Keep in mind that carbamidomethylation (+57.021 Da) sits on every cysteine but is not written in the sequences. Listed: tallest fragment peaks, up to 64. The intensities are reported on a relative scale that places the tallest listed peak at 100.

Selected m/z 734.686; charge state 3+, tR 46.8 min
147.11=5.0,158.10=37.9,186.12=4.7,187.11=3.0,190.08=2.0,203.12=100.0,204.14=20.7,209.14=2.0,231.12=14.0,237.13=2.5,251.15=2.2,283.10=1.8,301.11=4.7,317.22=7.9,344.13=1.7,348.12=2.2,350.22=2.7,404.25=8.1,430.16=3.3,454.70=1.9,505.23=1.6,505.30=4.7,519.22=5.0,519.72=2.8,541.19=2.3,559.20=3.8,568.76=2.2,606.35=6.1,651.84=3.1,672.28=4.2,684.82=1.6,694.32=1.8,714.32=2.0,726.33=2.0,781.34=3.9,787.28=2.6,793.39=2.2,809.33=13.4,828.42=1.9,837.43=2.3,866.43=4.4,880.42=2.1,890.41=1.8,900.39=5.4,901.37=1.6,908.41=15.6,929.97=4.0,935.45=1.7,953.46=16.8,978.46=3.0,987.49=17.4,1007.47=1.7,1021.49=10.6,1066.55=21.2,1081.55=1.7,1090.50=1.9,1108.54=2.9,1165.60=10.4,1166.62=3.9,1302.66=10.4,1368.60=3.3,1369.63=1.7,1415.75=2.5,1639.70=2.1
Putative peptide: M(+15.99)VN(-17.03)GQEELHVISMETTSIGK
Match probability: 75%
Peaks accounted for: 147.11 (y1); 204.14 (y2); 317.22 (y3); 404.25 (y4); 505.30 (y5); 606.35 (y6); 866.43 (y8); 953.46 (y9); 1066.55 (y10); 1165.60 (y11); 1302.66 (y12); 651.84 (y12++); 1415.75 (y13); 837.43 (y15++); 929.97 (y17++); 978.46 (y18++); 344.13 (b3); 787.28 (b7); 900.39 (b8); 519.22 (b9++); 568.76 (b10++); 186.12 (y2-H2O); 187.11 (y2-NH3); 935.45 (y9-H2O); 828.42 (y15-H2O++); 283.10 (int(N(-17.03)GQ)); 348.12 (int(SME)); 350.22 (int(LHV))

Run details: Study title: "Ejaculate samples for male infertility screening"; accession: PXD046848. The material is from Homo sapiens. Experimental condition: material: spermatozoa; clinical group: healthy normozoospermic fertile. The digest was prepared with trypsin. Recorded on Q Exactive HF.